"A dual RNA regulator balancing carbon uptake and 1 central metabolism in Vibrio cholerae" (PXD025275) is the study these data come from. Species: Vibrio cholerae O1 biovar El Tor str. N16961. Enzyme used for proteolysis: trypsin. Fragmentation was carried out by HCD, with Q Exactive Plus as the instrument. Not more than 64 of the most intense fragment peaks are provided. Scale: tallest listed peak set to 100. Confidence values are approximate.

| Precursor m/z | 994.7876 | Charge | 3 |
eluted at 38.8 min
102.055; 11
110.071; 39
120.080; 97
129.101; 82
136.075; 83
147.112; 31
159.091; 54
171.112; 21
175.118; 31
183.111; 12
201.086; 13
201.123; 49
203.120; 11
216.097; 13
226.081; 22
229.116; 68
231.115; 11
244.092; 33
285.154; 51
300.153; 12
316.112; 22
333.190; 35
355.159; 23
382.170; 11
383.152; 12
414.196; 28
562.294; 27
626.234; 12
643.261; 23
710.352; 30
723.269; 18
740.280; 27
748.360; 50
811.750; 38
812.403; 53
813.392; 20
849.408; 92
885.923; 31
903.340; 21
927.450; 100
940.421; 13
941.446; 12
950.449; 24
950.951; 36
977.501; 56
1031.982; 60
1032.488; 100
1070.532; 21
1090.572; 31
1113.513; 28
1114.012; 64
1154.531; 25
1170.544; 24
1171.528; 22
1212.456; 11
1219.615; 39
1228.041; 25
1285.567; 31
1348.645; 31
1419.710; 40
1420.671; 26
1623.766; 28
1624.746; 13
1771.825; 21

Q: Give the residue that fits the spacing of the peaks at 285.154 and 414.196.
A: The residue matching the gap of 129.042 is glutamate (E), residue mass 129.043.

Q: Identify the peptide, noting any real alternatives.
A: {"LGNENDNYYEFGFAEELKTGEQTWK": "99%"}

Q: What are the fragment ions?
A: 102.055 is E immonium | 120.080 is F immonium | 129.101 is y1-H2O | 136.075 is Y immonium | 147.112 is y1 | 159.091 is W immonium | 171.112 is b2 | 201.086 is internal AE | 216.097 is internal NE-CO | 226.081 is internal NE-H2O | 244.092 is internal NE | 285.154 is b3 | 333.190 is y2 | 414.196 is b4 | 562.294 is y4 | 626.234 is b6-NH3 | 643.261 is b6 | 710.352 is y12(2+) | 740.280 is b7-NH3 | 748.360 is y6 | 812.403 is y14(2+) | 849.408 is y7 | 885.923 is y15(2+) | 903.340 is b8-NH3 | 941.446 is y16-H2O(2+) | 950.449 is y16(2+) | 950.951 is y16(2+) iso1 | 977.501 is y8 | 1031.982 is y17(2+) | 1032.488 is y17(2+) iso1 | 1090.572 is y9 | 1113.513 is y18(2+) | 1114.012 is y18(2+) iso1 | 1170.544 is y19(2+) | 1212.456 is b10 | 1219.615 is y10 | 1228.041 is y20(2+) | 1348.645 is y11 | 1419.710 is y12 | 1623.766 is y14

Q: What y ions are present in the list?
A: y1, y2, y4, y6, y7, y8, y9, y10, y11, y12, y14, y15, y16, y17, y18, y19 and y20.

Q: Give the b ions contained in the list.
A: b2, b3, b4, b6 and b10.

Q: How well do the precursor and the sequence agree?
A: theoretical_mz=994.7858; error=+1.8 ppm.